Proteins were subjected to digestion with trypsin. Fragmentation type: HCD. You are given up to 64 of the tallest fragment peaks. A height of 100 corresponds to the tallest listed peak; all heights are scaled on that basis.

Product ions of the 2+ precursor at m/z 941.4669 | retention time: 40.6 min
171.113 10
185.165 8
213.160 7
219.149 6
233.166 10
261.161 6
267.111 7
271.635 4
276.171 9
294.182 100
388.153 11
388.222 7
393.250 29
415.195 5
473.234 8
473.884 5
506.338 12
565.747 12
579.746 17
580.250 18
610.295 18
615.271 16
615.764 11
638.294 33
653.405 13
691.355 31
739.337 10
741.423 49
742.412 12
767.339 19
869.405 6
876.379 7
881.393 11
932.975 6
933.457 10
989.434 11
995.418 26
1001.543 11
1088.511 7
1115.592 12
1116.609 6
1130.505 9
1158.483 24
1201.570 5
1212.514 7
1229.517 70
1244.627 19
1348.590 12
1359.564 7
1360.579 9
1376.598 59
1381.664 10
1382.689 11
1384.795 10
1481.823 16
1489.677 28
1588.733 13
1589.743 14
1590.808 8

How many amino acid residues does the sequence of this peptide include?
15 residues in total.

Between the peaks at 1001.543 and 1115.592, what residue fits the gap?
Taking the difference yields 114.049, in agreement with asparagine (N), residue mass 114.043.

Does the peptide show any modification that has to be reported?
Yes, the following: cyclisation to pyroglutamate on the N-terminus.

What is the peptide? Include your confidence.
#1 [-17.0265]-QEFIHENNYAFLVFK [0.99]

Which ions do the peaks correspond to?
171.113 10 n/a
185.165 8 int LV-CO
213.160 7 int LV
219.149 6 n/a
233.166 10 int FI-CO
261.161 6 int FI
267.111 7 int HE
271.635 4 n/a
276.171 9 y2-H2O
294.182 100 y2
388.153 11 b3
388.222 7 n/a
393.250 29 y3
415.195 5 n/a
473.234 8 n/a
473.884 5 n/a
506.338 12 y4
565.747 12 n/a
579.746 17 b9^2
580.250 18 b9^2 13C
610.295 18 a5
615.271 16 b10^2
615.764 11 n/a
638.294 33 b5
653.405 13 y5
691.355 31 y11^2
739.337 10 a6
741.423 49 n/a
742.412 12 n/a
767.339 19 b6
869.405 6 n/a
876.379 7 n/a
881.393 11 b7
932.975 6 n/a
933.457 10 n/a
989.434 11 n/a
995.418 26 b8
1001.543 11 y8
1088.511 7 n/a
1115.592 12 y9
1116.609 6 n/a
1130.505 9 n/a
1158.483 24 b9
1201.570 5 n/a
1212.514 7 b10-NH3
1229.517 70 b10
1244.627 19 y10
1348.590 12 a11
1359.564 7 b11-NH3
1360.579 9 b11-NH3 13C
1376.598 59 b11
1381.664 10 y11
1382.689 11 n/a
1384.795 10 n/a
1481.823 16 n/a
1489.677 28 b12
1588.733 13 b13
1589.743 14 b13 13C
1590.808 8 n/a

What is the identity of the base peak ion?
Peak at m/z 294.182, assigned y2: the last 2 residues (FK), charge 1+.

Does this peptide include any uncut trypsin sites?
The peptide contains none.

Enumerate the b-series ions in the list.
b3, b5, b6, b7, b8, b9, b10, b11, b12 and b13.

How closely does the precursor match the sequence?
Error in ppm: +5.1 (calculated m/z 941.4621).